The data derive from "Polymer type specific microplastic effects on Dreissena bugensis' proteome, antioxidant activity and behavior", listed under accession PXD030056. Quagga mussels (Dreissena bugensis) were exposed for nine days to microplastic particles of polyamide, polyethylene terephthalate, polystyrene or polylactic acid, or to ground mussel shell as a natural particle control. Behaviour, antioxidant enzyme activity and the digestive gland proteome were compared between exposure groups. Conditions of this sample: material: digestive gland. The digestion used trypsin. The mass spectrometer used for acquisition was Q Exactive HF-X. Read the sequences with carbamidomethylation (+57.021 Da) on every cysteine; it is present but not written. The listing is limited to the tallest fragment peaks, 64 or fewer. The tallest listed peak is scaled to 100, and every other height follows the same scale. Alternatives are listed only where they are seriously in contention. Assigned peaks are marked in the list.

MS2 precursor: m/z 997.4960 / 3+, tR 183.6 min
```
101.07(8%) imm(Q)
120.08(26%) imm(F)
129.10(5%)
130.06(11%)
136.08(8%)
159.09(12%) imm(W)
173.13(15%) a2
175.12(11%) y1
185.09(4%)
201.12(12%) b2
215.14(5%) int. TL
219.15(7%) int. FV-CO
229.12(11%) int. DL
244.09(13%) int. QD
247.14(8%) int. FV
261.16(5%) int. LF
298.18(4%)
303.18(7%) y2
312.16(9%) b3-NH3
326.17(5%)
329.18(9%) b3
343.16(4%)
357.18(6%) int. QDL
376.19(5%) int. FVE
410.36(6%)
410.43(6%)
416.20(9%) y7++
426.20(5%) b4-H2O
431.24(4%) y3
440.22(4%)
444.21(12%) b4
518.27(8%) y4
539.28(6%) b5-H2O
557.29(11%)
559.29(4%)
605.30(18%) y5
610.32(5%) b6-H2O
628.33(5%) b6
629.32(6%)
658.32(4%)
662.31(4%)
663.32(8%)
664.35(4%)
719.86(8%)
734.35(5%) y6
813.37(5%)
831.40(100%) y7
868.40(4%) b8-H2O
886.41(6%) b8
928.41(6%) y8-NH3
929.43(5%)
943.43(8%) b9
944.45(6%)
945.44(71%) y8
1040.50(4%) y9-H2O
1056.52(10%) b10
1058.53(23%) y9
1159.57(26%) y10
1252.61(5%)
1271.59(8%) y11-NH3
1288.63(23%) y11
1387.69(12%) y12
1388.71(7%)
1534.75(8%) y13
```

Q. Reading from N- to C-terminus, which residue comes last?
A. R, arginine.

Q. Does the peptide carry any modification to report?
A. The answer is no.

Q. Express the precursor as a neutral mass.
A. First m/z − 1.00728, then × 3: 2989.466 Da.

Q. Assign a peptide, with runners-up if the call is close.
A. TVQDLAEEGIWTLFVETLNPESSQQR - 99%

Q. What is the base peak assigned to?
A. The ion at m/z 831.40 is y7, corresponding to the last 7 residues (PESSQQR), charge 1+.

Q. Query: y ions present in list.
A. y1, y2, y3, y4, y5, y6, y7, y8, y9, y10, y11, y12 and y13.

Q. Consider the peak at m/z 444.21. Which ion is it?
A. m/z: 444.21 | Ion: b4 | Description: the first 4 residues (TVQD), charge 1+

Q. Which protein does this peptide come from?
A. Ubiquitin carboxyl-terminal hydrolase 7 (DPMN_030970, A0A9D4M012, Dreissena polymorpha), residues 638 to 663.